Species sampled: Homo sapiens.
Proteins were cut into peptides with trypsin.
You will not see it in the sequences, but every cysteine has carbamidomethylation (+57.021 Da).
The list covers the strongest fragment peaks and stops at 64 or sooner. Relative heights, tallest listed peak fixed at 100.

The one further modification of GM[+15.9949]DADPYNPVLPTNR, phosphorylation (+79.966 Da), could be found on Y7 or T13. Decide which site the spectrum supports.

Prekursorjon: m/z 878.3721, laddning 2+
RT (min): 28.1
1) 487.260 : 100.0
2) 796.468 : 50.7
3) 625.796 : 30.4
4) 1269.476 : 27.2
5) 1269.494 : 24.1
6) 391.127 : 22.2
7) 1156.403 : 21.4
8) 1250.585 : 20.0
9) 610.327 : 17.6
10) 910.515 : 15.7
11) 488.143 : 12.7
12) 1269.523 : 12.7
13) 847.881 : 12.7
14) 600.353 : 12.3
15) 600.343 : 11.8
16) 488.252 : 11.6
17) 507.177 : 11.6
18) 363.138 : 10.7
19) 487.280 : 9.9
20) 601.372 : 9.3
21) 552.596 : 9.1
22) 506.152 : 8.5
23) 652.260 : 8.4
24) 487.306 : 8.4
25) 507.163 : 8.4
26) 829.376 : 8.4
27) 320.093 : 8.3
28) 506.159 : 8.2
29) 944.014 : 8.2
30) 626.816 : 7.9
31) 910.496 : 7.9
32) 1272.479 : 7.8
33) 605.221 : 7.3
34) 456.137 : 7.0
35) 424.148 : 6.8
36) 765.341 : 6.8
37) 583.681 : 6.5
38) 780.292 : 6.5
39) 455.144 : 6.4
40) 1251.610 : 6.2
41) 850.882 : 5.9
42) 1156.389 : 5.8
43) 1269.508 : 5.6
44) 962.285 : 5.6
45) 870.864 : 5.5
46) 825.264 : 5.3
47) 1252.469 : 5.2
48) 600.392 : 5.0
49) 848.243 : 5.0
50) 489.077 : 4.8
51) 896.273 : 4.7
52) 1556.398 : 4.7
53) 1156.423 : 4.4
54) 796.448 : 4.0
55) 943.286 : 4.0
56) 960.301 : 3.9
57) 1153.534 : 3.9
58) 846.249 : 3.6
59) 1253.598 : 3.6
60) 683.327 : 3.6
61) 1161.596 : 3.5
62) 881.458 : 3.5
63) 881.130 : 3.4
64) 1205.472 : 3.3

The modification is placed on Y7, which gives GM[+15.9949]DADPY[+79.9663]NPVLPTNR. On the basis of y4 at 487.260, y7 at 796.468 and b11 at 1269.494, the site that fits is Y7, not T13.

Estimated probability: 0.99
Peak identities: b3 (320.093), b4 (391.127), y4 (487.260), b5-H2O (488.143), b5 (506.152), y5 (600.343), y10++ (625.796), y11++ (683.327), y7 (796.468), precursor-H3PO4++ (829.376), b7 (846.249), y8 (910.515), y9 (1153.534), b10 (1156.403), y10 (1250.585), b11-NH3 (1252.469), b11 (1269.494)